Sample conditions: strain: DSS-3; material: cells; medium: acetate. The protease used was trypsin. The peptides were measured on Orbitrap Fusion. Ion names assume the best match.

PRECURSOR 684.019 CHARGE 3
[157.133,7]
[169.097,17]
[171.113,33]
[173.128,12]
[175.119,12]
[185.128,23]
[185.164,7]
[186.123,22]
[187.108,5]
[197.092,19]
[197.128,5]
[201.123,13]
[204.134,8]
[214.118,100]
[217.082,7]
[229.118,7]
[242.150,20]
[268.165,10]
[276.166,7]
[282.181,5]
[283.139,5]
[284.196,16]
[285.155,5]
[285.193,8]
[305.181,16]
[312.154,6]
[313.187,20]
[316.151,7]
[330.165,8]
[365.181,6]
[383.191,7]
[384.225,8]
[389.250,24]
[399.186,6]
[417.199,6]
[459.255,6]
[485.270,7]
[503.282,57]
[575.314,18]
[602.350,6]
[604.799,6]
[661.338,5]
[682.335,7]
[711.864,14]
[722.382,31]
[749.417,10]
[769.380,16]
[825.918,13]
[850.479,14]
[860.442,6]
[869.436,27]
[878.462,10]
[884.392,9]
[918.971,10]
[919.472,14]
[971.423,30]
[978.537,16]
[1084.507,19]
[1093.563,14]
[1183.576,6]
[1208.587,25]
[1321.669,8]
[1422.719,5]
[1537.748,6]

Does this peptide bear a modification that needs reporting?
No, nothing to report.

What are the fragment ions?
VS-H2O internal at 169.097; SL-CO internal at 173.128; y1 at 175.119; a2 at 186.123; VS internal at 187.108; b2-NH3 at 197.092; SL internal at 201.123; b2 at 214.118; DT internal at 217.082; LD internal at 229.118; y2 at 276.166; a3 at 285.193; LDT-H2O internal at 312.154; b3 at 313.187; SLD internal at 316.151; LDT internal at 330.165; b4-NH3 at 383.191; y3 at 389.250; SLDT internal at 417.199; y5 at 575.314; y10++ at 604.799; y11++ at 661.338; y12++ at 711.864; y6 at 722.382; y13++ at 769.380; y14++ at 825.918; y7 at 850.479; y15++ at 869.436; y16++ at 918.971; y16++ iso1 at 919.472; y8 at 978.537; y9 at 1093.563; y10 at 1208.587; y11 at 1321.669; y12 at 1422.719; y13 at 1537.748

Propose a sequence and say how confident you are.
VNVSLDTLDDQKFADITR
Estimated probability: 0.99

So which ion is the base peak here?
m/z 214.118 is assigned as b2, that is, the first 2 residues (VN), charge 1+.